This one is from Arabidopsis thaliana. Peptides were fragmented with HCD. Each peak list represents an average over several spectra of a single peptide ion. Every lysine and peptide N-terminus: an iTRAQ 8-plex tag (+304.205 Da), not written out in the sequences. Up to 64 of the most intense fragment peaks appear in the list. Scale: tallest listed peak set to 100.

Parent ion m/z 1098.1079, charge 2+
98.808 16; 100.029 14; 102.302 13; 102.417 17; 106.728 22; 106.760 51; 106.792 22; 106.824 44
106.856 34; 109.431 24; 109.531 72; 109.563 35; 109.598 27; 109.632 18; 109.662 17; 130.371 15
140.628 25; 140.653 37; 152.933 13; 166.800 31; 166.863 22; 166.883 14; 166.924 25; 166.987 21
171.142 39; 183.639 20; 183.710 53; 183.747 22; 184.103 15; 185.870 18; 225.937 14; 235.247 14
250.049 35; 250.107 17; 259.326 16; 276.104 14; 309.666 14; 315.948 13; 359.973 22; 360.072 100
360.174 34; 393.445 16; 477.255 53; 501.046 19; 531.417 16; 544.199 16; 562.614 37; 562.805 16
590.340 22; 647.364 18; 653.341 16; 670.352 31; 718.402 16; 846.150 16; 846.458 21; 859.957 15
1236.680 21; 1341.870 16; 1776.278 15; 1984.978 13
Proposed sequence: GDLGAQIPLEQVPAAQQR
Reliability: high, 90%
Chemical formula: C88[13C]7H159N28[15N]O30 | Matched intensity: 14% | Bonds covered: 7 of 17 | Protein's organism: Arabidopsis thaliana
Fragment ions: 670.35 (y6); 1236.68 (y11); 859.96 (y16^2+); 477.26 (b2 +GD); 590.34 (b3 +L); 647.36 (b4 +G); 718.40 (b5 +A); 846.46 (b6 +Q); 653.34 (y6-17)